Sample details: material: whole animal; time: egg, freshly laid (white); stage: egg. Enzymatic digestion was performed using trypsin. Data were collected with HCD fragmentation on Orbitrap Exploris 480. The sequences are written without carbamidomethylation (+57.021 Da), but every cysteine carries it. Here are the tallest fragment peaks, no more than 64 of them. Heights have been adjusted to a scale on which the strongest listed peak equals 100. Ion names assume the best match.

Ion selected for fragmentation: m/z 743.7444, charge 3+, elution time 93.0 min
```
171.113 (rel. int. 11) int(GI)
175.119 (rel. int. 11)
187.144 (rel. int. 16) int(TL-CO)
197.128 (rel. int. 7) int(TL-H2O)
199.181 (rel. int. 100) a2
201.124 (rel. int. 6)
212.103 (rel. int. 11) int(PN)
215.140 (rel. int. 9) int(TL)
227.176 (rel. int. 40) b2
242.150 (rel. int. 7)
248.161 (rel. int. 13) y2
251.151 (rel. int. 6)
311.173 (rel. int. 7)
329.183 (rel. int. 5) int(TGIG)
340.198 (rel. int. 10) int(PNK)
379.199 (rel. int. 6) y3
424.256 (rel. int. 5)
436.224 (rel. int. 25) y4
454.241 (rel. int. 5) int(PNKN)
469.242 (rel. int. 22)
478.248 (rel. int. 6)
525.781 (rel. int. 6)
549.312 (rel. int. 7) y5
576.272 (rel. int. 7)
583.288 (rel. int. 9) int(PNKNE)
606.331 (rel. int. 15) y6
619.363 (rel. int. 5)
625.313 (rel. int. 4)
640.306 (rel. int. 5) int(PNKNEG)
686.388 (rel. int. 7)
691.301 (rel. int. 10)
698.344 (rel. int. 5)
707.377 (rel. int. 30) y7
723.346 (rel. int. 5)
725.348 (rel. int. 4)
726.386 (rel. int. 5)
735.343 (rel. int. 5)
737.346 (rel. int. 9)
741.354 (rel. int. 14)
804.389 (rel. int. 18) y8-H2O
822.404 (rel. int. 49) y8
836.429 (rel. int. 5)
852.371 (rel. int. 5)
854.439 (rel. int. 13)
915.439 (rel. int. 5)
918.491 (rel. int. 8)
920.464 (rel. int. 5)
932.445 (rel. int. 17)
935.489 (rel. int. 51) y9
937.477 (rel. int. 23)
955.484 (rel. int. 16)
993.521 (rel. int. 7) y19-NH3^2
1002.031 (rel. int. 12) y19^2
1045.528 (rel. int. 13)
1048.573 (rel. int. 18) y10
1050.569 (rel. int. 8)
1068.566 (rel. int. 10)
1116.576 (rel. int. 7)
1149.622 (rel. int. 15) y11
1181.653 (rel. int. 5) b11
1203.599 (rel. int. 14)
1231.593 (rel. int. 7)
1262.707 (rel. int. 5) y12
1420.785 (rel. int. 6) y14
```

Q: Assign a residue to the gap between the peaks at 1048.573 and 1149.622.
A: The step is 101.049; threonine (T) has residue mass 101.048 and matches it.

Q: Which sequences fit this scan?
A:
- IIPNKNEGTLTIIDTGIGMTK | 99%

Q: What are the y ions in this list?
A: y2, y3, y4, y5, y6, y7, y8, y9, y10, y11, y12, y14 and y19.

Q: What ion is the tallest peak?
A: The annotation at m/z 199.181 is a2, which stands for the first 2 residues (II), charge 1+, minus CO.